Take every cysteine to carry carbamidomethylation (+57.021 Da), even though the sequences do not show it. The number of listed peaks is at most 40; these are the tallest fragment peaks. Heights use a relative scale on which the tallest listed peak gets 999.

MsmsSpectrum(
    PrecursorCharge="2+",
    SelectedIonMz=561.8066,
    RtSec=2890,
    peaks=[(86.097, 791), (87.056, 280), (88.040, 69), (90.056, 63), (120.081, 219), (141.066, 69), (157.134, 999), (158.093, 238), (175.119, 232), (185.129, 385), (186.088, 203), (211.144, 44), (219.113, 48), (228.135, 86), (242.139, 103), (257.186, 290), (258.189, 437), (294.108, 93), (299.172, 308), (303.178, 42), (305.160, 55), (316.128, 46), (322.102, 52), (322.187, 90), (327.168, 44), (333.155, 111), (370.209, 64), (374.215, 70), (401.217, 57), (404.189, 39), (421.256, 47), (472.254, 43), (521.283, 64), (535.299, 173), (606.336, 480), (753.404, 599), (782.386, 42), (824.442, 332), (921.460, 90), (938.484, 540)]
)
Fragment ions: 86.097 (immonium L/I); 87.056 (immonium N); 120.081 (immonium F); 157.134 (a(2)); 158.093 (y(1)-NH3); 175.119 (y(1)); 185.129 (b(2)); 186.088 (int. NA); 219.113 (int. AF); 228.135 (int. LN); 299.172 (b(3)); 305.160 (y(2)-NH3); 322.187 (y(2)); 333.155 (int. NAF); 370.209 (b(4)); 421.256 (y(3)); 535.299 (y(4)); 606.336 (y(5)); 753.404 (y(6)); 824.442 (y(7)); 921.460 (y(8)-NH3); 938.484 (y(8))
Putative peptide: ALNAFANVFR (prob. 99%)
Modifications: none
Calculated mass: 1121.5982 Da
Intensity explained: 79%
Backbone bonds with an ion: 8 of 9
Protein: Protein translocase subunit SecY (secY, Q1D755)
Protein positions: 2-11
Species: Myxococcus xanthus
Measured neutral mass: 1121.599 Da

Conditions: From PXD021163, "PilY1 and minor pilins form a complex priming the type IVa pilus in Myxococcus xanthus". Organism(s): Myxococcus xanthus DK 1622. Conditions of this sample: strain: DK1622 derivative. Proteins were digested with trypsin. Run on Q Exactive.